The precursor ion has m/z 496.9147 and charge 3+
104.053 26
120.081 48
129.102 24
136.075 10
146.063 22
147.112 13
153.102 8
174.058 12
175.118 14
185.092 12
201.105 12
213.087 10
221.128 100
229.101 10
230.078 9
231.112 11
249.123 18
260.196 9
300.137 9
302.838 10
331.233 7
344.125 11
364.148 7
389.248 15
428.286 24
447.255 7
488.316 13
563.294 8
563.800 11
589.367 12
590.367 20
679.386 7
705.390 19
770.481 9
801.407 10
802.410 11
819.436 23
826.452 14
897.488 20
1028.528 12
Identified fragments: {"104.053": "immonium M", "120.081": "immonium F", "129.102": "y1-H2O", "147.112": "y1", "185.092": "internal DP-CO", "201.105": "internal PM-CO", "213.087": "internal DP", "221.128": "a2", "229.101": "internal PM", "231.112": "b2-H2O", "249.123": "b2", "260.196": "y2", "300.137": "internal PMA", "331.233": "y3", "344.125": "internal DPM", "364.148": "b3", "428.286": "y4", "563.294": "y10²⁺", "563.800": "y10²⁺ 13C", "679.386": "y6", "826.452": "y7", "897.488": "y8", "1028.528": "y9"}
Match: TFDPMAFNHPAIK (almost certain)
Monoisotopic mass: 1487.7231 Da | Error: -0.6 ppm | Cleavages seen: 10 of 12 | Source protein: YEATS domain-containing protein 2 (Yeats2, Q3TUF7) | Neutral mass: 1487.722 Da | Residues whose order the peaks leave open: T1-F2, N8-H9

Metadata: The sample is from Mus musculus. Protein digestion was performed with trypsin. Fragmentation by HCD; spectra measured on Q Exactive HF-X.